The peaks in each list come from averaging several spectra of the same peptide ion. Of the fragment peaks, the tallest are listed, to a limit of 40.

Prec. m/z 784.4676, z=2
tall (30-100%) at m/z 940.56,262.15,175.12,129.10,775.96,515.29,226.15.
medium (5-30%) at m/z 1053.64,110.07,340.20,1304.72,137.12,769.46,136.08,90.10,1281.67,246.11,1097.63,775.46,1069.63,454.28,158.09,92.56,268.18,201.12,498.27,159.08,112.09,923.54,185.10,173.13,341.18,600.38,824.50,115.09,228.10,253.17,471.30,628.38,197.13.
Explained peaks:
  175.12 y1 +R
  471.30 y4 +PKA
  940.56 y9
  1053.64 y10 +I
  159.08 b2 +SA
  246.11 b3 +S
  515.29 b5 +IR
  628.38 b6 +I
  824.50 b8 +PV
  1097.63 b11 +VSS
  158.09 y1-NH3
  454.28 y4-NH3
  228.10 b3-H2O
  341.18 b4-H2O
  498.27 b5-NH3
  600.38 a6
  1069.63 a11
  775.46 p-H2O(2+)
  775.96 p-NH3(2+)
  173.13 internal SI-CO
  197.13 internal PV
  201.12 internal SI
  226.15 internal PK
  112.09 R-NH3 immonium
ID: SASIRIPVVSSPKAR 99%
Mods: none
Calculated mass: 1566.9206 Da
Matched intensity: 60%
Source protein: Glutamine synthetase (glnA, P0A9C5)

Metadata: Sample organism: Escherichia coli. The technique used to fragment the peptides was HCD.